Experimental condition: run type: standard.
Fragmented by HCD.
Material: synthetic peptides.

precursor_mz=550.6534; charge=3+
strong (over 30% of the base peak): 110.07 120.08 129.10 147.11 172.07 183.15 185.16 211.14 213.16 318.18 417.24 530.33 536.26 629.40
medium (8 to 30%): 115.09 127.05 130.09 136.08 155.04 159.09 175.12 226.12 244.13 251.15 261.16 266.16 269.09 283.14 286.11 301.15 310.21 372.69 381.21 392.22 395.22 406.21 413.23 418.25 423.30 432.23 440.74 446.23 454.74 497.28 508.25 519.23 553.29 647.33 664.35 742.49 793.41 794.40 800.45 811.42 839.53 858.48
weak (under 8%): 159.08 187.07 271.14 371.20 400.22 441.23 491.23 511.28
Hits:
1. GNNLHKFPIVLVGNK (99%)
Mods: none
Molecular formula: C76H124N22O19
Calculated monoisotopic mass: 1648.9413 Da
Precursor mass error: -1.8 ppm
Explained intensity: 77%
Bonds covered: 12 of 14
Neutral mass: 1648.938 Da
Residues whose order the peaks leave open: G1-N2, L4-H5
Peaks accounted for:
imm. H	110.07
imm. F	120.08
y1-H2O	129.10
y1-NH3	130.09
y1	147.11
b2-NH3	155.04
b2	172.07
internal PI-CO	183.15
internal IV-CO	185.16
internal PI	211.14
internal IV	213.16
y2-NH3	244.13
internal LH	251.15
y2	261.16
internal HK	266.16
b3-NH3	269.09
internal VGN	271.14
b3	286.11
y3-NH3	301.15
internal PIV	310.21
y3	318.18
y4-NH3	400.22
b7++	406.21
internal HKF	413.23
y4	417.24
internal PIVL	423.30
b8-NH3++	446.23
b8++	454.74
b9++	511.28
b5-NH3	519.23
y5	530.33
b5	536.26
y6	629.40
b6-NH3	647.33
b6	664.35
b7-H2O	793.41
b7-NH3	794.40
b7	811.42
y8	839.53